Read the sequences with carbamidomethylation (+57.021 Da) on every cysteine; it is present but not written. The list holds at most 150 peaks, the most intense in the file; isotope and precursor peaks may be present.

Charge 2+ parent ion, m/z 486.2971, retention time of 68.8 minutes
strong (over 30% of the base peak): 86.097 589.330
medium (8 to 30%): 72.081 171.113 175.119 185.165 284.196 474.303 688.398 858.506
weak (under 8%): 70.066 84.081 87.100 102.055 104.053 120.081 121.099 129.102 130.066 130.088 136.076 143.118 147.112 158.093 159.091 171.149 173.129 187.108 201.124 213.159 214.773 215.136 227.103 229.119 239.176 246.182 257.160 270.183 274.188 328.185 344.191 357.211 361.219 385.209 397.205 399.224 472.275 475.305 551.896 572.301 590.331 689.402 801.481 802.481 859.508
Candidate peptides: {"LGLVDISVR": "99%"}
Modifications: none
Monoisotopic mass: 970.5811 Da
Explained intensity: 85%
Measured neutral mass: 970.580 Da
Assignments: 175.119: y1, 274.188: y2, 361.219: y3, 474.303: y4, 589.330: y5, 688.398: y6, 801.481: y7, 858.506: y8, 171.113: b2, 284.196: b3, 158.093: y1-NH3, 257.160: y2-NH3, 344.191: y3-NH3, 572.301: y5-NH3, 143.118: a2, 173.129: IS-CO internal, 185.165: LV-CO internal, 187.108: SV internal, 201.124: IS internal, 213.159: LV internal, 229.119: DI internal, 270.183: GLV internal, 328.185: LVD internal, 385.209: GLVD internal, 72.081: imm V, 86.097: imm L/I, 87.100: imm L/I isotope, 475.305: y4 isotope, 590.331: y5 isotope, 689.402: y6 isotope, 802.481: y7 isotope, 859.508: y8 isotope

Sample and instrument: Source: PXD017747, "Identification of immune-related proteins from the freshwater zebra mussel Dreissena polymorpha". The biological material was derived from Dreissena polymorpha. enzyme=trypsin. The mass spectrometer used for acquisition was Q Exactive HF.